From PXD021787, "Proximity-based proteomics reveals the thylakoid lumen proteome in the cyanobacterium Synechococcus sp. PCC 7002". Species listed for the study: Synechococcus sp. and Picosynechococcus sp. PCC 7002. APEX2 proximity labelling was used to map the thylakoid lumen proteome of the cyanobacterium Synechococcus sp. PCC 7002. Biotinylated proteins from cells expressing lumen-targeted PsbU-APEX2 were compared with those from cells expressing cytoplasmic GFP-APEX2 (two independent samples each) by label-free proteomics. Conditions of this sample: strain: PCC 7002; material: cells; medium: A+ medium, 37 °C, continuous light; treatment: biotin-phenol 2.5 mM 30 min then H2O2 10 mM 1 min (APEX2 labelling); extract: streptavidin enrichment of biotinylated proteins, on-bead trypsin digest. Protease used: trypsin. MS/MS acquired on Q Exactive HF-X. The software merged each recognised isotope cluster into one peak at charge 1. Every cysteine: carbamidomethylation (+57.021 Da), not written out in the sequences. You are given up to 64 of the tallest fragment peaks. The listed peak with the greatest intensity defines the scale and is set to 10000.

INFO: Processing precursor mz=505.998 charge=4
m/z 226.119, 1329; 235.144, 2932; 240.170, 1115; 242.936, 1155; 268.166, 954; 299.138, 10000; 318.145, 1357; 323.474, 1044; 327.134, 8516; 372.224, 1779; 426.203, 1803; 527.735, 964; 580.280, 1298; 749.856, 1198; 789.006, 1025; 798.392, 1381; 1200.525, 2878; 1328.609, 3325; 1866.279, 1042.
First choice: YYVPGIASYQLENLPQK and a calcium ion in place of two protons (+37.947 Da), position not fixed by the fragments
How sure: 0.40
Alternative assignments: none of these (0.60)
Precursor neutral mass: 2019.963 Da
Matched peaks: 299.138 [a2]; 327.134 [b2]; 1328.609 [y11]; 426.203 [b3]; 372.224 [y3]; 798.392 [y14++]; 226.119 [internal PQ]; 580.280 [b5]; 749.856 [y13++]; 268.166 [internal PGI]